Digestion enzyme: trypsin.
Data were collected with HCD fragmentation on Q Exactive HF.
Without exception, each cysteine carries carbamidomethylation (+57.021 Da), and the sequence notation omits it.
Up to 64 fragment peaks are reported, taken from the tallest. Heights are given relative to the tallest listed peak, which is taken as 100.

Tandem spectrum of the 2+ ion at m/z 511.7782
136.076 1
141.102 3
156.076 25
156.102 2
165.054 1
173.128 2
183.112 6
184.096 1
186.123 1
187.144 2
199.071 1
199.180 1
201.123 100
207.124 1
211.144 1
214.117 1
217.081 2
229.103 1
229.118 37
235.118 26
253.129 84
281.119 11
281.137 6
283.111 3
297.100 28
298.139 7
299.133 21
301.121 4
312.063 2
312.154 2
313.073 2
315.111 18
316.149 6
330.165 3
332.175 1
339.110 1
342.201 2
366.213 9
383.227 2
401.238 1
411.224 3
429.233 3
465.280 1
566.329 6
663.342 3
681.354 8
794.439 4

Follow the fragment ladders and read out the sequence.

The neutral mass calculated from the precursor m/z 511.7782 and charge 2+ is 1021.542 Da.

Start at 19.018 (water plus a proton) and follow the y series from the C-terminus:
y1 156.076: +137.058 = H
y2 253.129: +97.053 = P
y3 366.213: +113.084 = L/I
y4 465.280: +99.067 = V
y5 566.329: +101.049 = T
y6 681.354: +115.025 = D
y7 794.439: +113.085 = L/I
MH+ - last y ion: 228.11 = tentatively D + L/I, or E + V, or M + P, order unknown

The b series is read from the N-terminus and starts from a proton (1.007):
b2 229.118: +228.111 = tentatively D + L/I, or E + V, or M + P, order unknown
b3 342.201: +113.083 = L/I

These steps get as far as (228.111 Da)LDTVLPH, leaving the gaps open. Any L could be I.

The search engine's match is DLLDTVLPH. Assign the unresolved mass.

DL accounts for the 228.111 gap (calc. 228.111).
Whole peptide: calculated 1021.544 Da, measured 1021.542.

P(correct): 0.99
Ions assigned: 156.076 y1, 253.129 y2, 366.213 y3, 465.280 y4, 566.329 y5, 681.354 y6, 794.439 y7, 229.118 b2, 342.201 b3, 235.118 y2-H2O, 663.342 y6-H2O, 332.175 y6-H2O(2+), 201.123 a2, 199.071 int DT-H2O, 211.144 int LP, 217.081 int DT, 298.139 int DTV-H2O, 312.154 int LDT-H2O, 316.149 int DTV, 330.165 int LDT, 429.233 int LDTV